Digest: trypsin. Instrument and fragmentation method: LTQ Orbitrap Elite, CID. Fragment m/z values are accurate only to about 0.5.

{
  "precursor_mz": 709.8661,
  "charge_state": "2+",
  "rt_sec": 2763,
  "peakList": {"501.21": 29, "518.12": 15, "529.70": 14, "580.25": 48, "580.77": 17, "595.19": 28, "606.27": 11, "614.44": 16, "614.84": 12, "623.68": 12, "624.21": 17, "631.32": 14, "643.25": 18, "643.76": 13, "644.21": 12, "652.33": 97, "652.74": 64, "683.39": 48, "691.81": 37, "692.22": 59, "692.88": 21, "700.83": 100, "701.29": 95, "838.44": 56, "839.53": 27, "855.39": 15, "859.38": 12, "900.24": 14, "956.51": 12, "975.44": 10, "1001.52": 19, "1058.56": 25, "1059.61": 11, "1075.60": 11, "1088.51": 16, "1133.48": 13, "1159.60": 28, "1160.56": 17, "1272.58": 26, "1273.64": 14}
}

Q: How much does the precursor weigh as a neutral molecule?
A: 1417.718 Da, i.e. (m/z − 1.00728) × 2.

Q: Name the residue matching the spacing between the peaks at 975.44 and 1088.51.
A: Gap: 113.07 | Match: leucine or isoleucine (L/I) | Residue mass: 113.08

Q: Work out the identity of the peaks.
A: 501.21 [y5]; 614.44 [y6 +I]; 838.44 [y8 +HS]; 1001.52 [y9 +Y]; 1058.56 [y10 +G]; 529.70 [y10^2]; 652.33 [y13^2 +GST]; 975.44 [b10]; 1088.51 [b11 +L]; 1272.58 [b13 +AL]; 900.24 [b9-H2O]; 580.25 [y11^2 or b12^2]; 1159.60 [y11 or b12]; 700.83 [parent-H2O^2]; 839.53 [y8 13C]; 1059.61 [y10 13C]; 1273.64 [b13 13C]

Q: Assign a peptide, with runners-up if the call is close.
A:
* DGSTGYHSIGLALK (confidence 0.99)

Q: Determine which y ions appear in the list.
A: y5, y6, y8, y9, y10 and y13.

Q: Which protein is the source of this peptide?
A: Phosphonate transport system substrate-binding protein (GGI64_005898, A0A7Z0J182, Rhizobium leguminosarum), residues 111 to 124; number of other genes with the same peptide: 3.